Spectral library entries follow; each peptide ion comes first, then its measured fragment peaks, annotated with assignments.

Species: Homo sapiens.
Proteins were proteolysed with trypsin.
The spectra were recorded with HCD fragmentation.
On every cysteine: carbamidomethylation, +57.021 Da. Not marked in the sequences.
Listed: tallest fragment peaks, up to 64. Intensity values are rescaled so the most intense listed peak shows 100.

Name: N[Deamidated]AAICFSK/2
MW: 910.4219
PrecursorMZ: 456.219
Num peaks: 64
110.071 4
113.071 4
115.087 4 internal-AA-CO
120.081 5 imm(F)
129.102 7 y1-H2O
130.086 5 y1-NH3
131.118 1
133.043 8 imm(C(cam))
136.076 5
141.066 4
142.050 8
143.082 2 internal-AA
147.113 10 y1
157.134 15 internal-AI-CO
159.077 100 a2
175.119 6
183.113 4
185.129 4 internal-AI
187.071 50 b2
201.124 7
212.103 2
213.087 10
215.139 7
216.134 5 y2-H2O
229.118 4
230.113 2 a3
234.145 27 y2
243.134 3
246.127 2 internal-IC-CO
254.150 5
257.096 2
258.109 20 b3
266.125 2
274.123 11 internal-IC
280.112 16 internal-CF-CO
308.106 10 internal-CF
327.668 2 y5²⁺
330.181 3
345.159 19 internal-AIC
363.203 3 y3-H2O
373.223 2
377.128 3 internal-CFS-H2O
381.213 29 y3
395.138 14 internal-CFS
398.707 7 y7²⁺
401.218 4
421.190 3 internal-ICF
448.166 2
486.266 3
492.228 2 internal-AICF
506.207 2
508.221 2 internal-ICFS
523.233 6 y4-H2O
524.217 5 y4-NH3
531.289 5
541.244 72 y4
579.259 2
641.334 2
654.328 35 y5
659.347 9
707.355 2 y6-H2O
725.365 52 y6
796.404 17 y7
895.473 3
How sure: 99%